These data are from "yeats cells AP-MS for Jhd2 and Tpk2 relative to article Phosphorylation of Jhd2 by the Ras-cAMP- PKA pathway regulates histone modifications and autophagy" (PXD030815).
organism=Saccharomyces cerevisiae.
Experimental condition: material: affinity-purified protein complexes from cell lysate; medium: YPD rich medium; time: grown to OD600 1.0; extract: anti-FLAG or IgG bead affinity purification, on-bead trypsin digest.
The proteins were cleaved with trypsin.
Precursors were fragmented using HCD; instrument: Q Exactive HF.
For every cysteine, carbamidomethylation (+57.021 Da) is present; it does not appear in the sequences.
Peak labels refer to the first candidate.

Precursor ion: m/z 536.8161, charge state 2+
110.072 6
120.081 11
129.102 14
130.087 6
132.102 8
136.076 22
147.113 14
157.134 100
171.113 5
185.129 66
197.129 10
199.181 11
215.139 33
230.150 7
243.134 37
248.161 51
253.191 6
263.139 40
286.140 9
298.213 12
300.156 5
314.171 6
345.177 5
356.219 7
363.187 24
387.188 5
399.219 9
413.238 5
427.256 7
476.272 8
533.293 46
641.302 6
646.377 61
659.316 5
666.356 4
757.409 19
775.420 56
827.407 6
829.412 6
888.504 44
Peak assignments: 129.102 y1-H2O; 130.087 y1-NH3; 147.113 y1; 157.134 a2; 171.113 internal LG; 185.129 b2; 215.139 internal IE-CO; 230.150 y2-H2O; 243.134 internal IE; 248.161 y2; 286.140 internal GLD; 298.213 b3; 300.156 internal ELG; 345.177 y3-H2O; 356.219 internal LIE; 363.187 y3; 387.188 internal GLDT; 413.238 internal IELG; 427.256 b4; 476.272 y4; 533.293 y5; 646.377 y6; 757.409 y7-H2O; 775.420 y7; 888.504 y8
Call: ALIELGLDTK
ID confidence: 99%
Competing matches: none found
Modified residues: none | Molecular formula: C48H85N11O16 | Error: +0.1 ppm | Matched intensity: 81% | Bond coverage: 8 of 9 | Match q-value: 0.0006 | Neutral mass: 1071.618 Da | Cleavage: one end was not made by the enzyme | Residues whose order the peaks leave open: A1-L2